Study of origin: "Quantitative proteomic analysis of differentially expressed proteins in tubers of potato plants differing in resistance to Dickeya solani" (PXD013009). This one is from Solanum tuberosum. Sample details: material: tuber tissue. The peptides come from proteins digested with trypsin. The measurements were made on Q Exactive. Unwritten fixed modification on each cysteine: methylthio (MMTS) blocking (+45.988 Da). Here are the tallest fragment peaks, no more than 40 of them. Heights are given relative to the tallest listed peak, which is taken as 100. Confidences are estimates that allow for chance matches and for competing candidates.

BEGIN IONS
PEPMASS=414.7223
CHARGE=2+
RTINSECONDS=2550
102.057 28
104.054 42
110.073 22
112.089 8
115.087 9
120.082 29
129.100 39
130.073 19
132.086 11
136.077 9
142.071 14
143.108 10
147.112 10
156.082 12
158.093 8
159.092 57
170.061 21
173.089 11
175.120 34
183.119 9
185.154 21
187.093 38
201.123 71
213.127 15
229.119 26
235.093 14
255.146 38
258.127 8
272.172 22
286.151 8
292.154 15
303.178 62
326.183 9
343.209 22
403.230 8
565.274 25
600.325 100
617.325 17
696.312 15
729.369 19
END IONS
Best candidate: VEWAAPR (prob. 98%)
Monoisotopic mass: 827.4290 Da | Precursor mass error: +1.3 ppm | Share of listed intensity explained: 48% | Neutral mass: 827.430 Da
Annotated peaks:
102.06  Imm-E
112.09  Imm-R-NH3
158.09  y1-NH3
159.09  Imm-W
175.12  y1
201.12  a2
229.12  b2
255.15  y2-NH3
272.17  y2
292.15  y5-NH3 2+
326.18  y3-NH3
343.21  y3
600.33  y5
729.37  y6